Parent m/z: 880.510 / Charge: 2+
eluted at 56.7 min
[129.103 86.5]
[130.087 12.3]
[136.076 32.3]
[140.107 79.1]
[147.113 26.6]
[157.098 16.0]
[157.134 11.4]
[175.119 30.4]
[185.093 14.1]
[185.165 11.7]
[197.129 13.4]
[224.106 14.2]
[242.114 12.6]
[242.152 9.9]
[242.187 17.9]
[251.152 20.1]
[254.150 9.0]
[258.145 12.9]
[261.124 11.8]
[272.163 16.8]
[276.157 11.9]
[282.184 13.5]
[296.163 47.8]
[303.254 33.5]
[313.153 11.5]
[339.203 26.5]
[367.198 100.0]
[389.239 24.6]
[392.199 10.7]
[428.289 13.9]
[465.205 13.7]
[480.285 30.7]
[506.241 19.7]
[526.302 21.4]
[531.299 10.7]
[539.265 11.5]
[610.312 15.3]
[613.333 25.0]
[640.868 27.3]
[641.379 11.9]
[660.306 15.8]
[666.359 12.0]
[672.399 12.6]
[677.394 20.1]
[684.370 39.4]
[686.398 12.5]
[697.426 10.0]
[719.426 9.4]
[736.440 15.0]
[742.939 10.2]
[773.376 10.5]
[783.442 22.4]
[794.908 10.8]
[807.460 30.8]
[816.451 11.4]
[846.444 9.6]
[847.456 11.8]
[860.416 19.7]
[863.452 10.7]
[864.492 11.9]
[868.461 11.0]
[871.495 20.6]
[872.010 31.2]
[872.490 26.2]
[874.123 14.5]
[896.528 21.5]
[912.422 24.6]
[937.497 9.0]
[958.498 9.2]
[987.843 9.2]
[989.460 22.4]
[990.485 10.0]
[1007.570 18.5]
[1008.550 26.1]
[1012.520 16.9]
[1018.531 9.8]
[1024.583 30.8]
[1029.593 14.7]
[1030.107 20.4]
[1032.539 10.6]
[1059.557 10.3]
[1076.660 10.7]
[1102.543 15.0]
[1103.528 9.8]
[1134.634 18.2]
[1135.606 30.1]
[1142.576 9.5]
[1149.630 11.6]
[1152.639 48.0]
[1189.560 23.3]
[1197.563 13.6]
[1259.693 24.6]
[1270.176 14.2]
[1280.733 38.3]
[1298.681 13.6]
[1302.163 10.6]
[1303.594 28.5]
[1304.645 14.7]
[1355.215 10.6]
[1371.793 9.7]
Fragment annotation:
- y1+ +K, 147.113
- y2+ +E, 276.157
- y3+ +L, 389.239
- y4+ +H, 526.302
- y5+ +S, 613.333
- y6+ +A, 684.370
- y7+ +V, 783.442
- y8+ +L, 896.528
- y9+ +Q, 1024.583
- y10+ +Q, 1152.639
- y11+ +K, 1280.733
- y11++, 640.868
- y12++ +L, 697.426
- b3+ +[Gln->pyro-Glu]-QLA, 296.163
- b4+ +A, 367.198
- b5+ +L, 480.285
- b7+ +KQ, 736.440
- b8+ +Q, 864.492
- b10+ +LV, 1076.660
- b13+ +ASH, 1371.793
- b13++, 686.398
- b14++ +L, 742.939
- b15++ +E, 807.460
- y1-H2O+, 129.103
- y1-NH3+, 130.087
- y2-H2O+, 258.145
- y6-H2O+, 666.359
- y9-NH3+, 1007.570
- y10-H2O+, 1134.634
- y10-NH3+, 1135.606
- b13-H2O++, 677.394
- a2+, 197.129
- a4+, 339.203
- p-H2O++, 871.495
- p-NH3++, 872.010
- internal-QL, 242.152
- internal-LK, 242.187
- internal-HL, 251.152
Candidate sequences:
* [Gln->pyro-Glu]-QLAALKQQLVASHLEK (0.99)
Elemental formula: C79H134N22O23 | Explained intensity: 50% | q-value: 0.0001 | From protein: Dynactin subunit 2 (DCTN2, Q13561) | Protein's organism: Homo sapiens | Stretches of unproven order: Q1-A3

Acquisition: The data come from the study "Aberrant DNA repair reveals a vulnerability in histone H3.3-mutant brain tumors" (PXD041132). Origin (species): Homo sapiens. Experimental condition: strain: U2OS; material: cells (histone gel bands from total extract). The proteins underwent trypsin digestion. Run on Q Exactive HF, fragmented with HCD.